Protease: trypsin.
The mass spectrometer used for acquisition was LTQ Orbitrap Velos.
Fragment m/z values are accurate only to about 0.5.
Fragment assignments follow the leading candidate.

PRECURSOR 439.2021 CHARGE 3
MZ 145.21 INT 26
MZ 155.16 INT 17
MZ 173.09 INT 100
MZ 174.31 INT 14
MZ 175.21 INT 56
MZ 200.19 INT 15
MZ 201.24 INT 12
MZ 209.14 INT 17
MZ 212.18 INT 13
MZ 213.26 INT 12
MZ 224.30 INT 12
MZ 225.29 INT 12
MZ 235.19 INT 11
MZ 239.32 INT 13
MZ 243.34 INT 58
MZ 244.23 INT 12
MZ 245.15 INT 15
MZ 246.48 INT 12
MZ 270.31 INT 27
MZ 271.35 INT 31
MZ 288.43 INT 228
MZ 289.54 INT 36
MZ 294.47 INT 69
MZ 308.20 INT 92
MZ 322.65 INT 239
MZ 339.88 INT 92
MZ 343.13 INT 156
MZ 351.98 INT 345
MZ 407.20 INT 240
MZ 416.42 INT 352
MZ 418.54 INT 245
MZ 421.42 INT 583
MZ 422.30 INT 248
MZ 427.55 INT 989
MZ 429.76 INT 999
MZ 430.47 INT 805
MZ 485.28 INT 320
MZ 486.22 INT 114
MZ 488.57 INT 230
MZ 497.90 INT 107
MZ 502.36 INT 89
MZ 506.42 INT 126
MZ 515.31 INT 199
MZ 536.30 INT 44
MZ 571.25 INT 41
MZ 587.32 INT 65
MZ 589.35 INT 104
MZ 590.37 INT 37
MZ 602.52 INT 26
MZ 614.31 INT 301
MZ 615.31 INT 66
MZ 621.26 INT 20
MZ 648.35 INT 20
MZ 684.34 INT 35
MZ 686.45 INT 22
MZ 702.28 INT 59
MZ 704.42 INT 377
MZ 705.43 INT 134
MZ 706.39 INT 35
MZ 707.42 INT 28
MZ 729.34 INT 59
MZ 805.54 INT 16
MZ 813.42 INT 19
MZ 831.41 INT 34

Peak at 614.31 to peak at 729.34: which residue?
A gap of 115.03 fits aspartate (D), residue mass 115.03.

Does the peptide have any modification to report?
None.

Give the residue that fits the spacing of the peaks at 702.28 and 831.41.
The residue matching the gap of 129.13 is glutamate (E), residue mass 129.04.

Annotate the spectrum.
175.21  y1+
485.28  y3+
614.31  y4+
729.34  y5+
587.32  b5+
294.47  b5++
702.28  b6+
351.98  b6++
831.41  b7+
416.42  b7++
497.90  b8++
571.25  b9++
684.34  b6-H2O+
343.13  b6-NH3++ or b6-H2O++
615.31  y4+ M+1

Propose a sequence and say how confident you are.
KQDNTDEYFR
Chance of being right: 99%

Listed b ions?
b5, b6, b7, b8 and b9.

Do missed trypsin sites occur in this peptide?
The number of missed sites is 1: after K1.

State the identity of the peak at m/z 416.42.
The ion b7++ gives the peak at m/z 416.42; it corresponds to the first 7 residues (KQDNTDE), charge 2+.